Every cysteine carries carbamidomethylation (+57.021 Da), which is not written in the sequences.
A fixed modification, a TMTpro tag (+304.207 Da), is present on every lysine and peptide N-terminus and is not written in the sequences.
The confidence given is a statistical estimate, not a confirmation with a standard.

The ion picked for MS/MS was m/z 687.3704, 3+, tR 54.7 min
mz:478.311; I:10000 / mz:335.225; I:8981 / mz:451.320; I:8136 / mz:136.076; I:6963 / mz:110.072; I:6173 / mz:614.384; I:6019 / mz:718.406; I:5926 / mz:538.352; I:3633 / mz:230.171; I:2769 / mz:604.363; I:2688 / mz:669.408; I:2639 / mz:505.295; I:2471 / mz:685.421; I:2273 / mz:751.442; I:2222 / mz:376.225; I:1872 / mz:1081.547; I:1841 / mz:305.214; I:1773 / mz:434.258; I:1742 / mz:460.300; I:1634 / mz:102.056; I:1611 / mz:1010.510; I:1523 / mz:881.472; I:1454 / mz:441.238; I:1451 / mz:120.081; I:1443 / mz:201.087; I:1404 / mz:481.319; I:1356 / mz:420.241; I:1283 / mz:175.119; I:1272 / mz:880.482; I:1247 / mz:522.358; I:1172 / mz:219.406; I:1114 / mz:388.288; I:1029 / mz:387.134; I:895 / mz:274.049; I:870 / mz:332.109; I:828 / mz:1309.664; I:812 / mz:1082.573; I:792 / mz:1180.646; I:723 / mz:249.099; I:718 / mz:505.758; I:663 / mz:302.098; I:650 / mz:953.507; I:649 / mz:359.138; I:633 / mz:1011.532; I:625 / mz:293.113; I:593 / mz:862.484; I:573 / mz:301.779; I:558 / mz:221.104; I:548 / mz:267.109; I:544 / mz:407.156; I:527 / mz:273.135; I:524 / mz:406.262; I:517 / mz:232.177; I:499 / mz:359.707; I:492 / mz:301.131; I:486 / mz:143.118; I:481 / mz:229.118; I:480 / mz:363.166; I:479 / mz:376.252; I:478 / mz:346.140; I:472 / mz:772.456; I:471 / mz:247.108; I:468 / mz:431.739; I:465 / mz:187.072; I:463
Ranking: {"EAVNYEAVEHYK": "99%"}
Modified residues: only the fixed ones
Formula: C81[13C]14H144N18[15N]4O28
Order not shown by the fragments: none
Peak labels: 451.320 y1; 614.384 y2; 751.442 y3; 376.225 y3^2; 880.482 y4; 434.258 b1; 505.295 b2; 604.363 b3; 718.406 b4; 881.472 b5; 1010.510 b6; 1081.547 b7; 1309.664 b9; 431.739 y4-H2O^2; 406.262 a1; 201.087 internal-EA; 229.118 internal-VE; 249.099 internal-EH-H2O; 267.109 internal-EH; 273.135 internal-HY-CO; 293.113 internal-YE; 301.131 internal-HY; 407.156 internal-NYE; 102.056 Imm-E; 110.072 Imm-H; 136.076 Imm-Y; 305.214 tag ion

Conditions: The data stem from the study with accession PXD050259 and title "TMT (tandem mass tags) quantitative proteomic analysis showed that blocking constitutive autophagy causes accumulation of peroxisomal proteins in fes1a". Source species: Arabidopsis thaliana. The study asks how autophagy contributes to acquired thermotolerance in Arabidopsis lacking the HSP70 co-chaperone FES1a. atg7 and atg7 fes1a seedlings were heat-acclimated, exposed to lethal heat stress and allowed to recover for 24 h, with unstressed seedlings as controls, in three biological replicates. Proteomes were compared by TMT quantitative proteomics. Protease: trypsin. Fragmentation was carried out by HCD, with Q Exactive HF as the instrument.